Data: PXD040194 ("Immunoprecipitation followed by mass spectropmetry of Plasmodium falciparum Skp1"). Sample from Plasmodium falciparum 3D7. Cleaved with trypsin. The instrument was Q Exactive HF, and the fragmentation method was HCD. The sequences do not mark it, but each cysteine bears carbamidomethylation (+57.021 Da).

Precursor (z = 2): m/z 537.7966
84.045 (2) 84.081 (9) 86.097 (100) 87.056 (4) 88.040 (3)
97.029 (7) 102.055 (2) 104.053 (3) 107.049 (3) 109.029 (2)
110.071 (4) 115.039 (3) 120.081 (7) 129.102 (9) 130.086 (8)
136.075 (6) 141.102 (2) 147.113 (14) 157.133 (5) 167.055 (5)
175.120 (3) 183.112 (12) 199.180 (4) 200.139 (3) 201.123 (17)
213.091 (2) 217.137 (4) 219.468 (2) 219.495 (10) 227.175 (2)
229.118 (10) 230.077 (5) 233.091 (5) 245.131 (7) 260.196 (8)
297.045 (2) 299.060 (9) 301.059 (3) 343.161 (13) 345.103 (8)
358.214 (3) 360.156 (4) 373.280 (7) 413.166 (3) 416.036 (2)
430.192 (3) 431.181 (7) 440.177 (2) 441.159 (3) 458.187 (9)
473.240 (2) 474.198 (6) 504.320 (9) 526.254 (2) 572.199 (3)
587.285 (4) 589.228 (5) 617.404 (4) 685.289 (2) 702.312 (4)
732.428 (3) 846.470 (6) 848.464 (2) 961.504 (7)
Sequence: INMDLDILK
Match probability: 0.80
Next best: INDMLDILK, 0.10; LNDILDMIK, 0.05
Observed mass: 1073.579 Da
Peak annotations for the first candidate: Imm-L/I at 86.097; y1 at 147.113; Imm-K-NH3 at 84.081; y1-H2O at 129.102; y1-NH3 at 130.086; y2 at 260.196; y3 at 373.280; y8 at 961.504; b4 at 474.198; b6 at 702.312; Imm-N at 87.056; internal MDL at 360.156; b5 at 587.285; Imm-M at 104.053; a2 at 200.139; Imm-D at 88.040; b6-NH3 at 685.289